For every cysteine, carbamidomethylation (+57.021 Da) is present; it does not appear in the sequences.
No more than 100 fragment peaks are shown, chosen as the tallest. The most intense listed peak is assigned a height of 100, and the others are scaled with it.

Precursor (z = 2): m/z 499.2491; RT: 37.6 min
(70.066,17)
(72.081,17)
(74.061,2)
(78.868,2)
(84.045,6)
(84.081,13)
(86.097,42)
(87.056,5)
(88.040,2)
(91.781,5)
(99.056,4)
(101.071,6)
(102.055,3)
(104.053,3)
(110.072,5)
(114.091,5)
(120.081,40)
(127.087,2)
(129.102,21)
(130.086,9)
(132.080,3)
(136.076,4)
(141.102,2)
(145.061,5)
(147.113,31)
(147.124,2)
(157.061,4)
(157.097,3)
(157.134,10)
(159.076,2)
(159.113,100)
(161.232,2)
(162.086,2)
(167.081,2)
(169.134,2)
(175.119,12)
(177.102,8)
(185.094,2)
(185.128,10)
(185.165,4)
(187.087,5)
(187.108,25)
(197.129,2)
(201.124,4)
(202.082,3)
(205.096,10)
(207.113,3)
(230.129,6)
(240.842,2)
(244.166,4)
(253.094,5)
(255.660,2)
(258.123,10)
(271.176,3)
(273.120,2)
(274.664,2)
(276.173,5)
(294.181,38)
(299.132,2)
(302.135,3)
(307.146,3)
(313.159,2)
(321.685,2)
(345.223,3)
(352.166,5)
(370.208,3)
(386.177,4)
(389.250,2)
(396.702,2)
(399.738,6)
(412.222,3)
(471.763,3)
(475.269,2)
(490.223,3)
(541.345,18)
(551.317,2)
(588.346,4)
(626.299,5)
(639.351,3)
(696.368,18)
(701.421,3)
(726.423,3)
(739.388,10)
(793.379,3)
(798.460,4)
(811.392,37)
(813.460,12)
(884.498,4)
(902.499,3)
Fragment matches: 175.119 is y1, 389.250 is y3, 639.351 is y5, 696.368 is y6, 811.392 is y7, 187.108 is b2, 302.135 is b3, 271.176 is y2-17, 793.379 is y7-18, 159.113 is a2, 72.081 is immonium V, 74.061 is immonium T, 86.097 is immonium L/I, 88.040 is immonium D, 136.076 is immonium Y
Candidate peptides:
1) SVDGSYTIR [high]
Calculated monoisotopic mass: 996.4876 Da
Bond coverage: 5 of 8
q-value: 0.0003
Protein: Vascular cell adhesion protein 1 (Vcam1, P29533)
Position in protein: 648-656
Measured neutral mass: 996.484 Da
Order not fixed by the main ion series: S1-V2, S5-Y6, T7-I8

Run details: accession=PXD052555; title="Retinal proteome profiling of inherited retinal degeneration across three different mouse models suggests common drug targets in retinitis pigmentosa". The sample was taken from Mus musculus. The sample: material: retina; genotype: Pde6b rd10 homozygous; health: retinitis pigmentosa model; time: postnatal day 38; setting: dark rearing to postnatal day 28, then cyclic light rearing for 9 days; sex: male. The enzyme used for digestion was trypsin. Precursors were fragmented using HCD; instrument: Q Exactive.